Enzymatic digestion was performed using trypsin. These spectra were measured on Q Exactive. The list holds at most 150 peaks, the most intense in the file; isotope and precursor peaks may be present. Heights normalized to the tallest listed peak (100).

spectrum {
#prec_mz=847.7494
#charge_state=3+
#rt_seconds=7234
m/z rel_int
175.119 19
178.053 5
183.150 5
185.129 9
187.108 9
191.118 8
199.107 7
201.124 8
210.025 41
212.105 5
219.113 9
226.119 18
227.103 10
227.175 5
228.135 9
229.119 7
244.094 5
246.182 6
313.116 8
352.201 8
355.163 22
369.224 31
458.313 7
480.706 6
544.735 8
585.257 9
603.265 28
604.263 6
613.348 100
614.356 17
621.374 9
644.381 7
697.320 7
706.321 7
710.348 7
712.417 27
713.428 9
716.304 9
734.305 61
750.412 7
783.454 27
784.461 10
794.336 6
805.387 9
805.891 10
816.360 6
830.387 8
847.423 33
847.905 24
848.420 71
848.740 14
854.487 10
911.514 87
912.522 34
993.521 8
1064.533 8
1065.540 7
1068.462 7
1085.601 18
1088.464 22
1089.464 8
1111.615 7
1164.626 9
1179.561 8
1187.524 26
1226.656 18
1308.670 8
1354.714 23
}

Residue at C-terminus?
Arginine, i.e. R.

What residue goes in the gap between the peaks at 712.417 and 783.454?
The spacing of 71.037 matches alanine (A), whose residue mass is 71.037.

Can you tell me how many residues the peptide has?
Peptide length = 24 residues.

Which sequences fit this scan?
1. TPMMAAMPQEVQDSLGAAVPFPPR (0.99)

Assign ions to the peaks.
| m/z | ion |
|---|---|
| 175.12 | y1 |
| 369.22 | y3 |
| 613.35 | y5 |
| 712.42 | y6 |
| 783.45 | y7 |
| 854.49 | y8 |
| 911.51 | y9 |
| 1111.62 | y11 |
| 1226.66 | y12 |
| 1354.71 | y13 |
| 199.11 | b2 |
| 603.27 | b6 |
| 734.31 | b7 |
| 1088.46 | b10 |
| 1187.52 | b11 |
| 352.20 | y3-NH3 |
| 585.26 | b6-H2O |
| 716.30 | b7-H2O |
| 201.12 | int. SL |
| 226.12 | int. PQ |
| 228.14 | int. VQ |
| 229.12 | int. EV |
| 244.09 | int. QD |
| 355.16 | int. PQE |
| 697.32 | int. PQEVQD |
| 604.26 | b6 M+1 |
| 614.36 | y5 M+1 |
| 784.46 | y7 M+1 |
| 912.52 | y9 M+1 |
| 1089.46 | b10 M+1 |

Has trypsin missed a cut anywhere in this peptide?
Missed cleavages: none.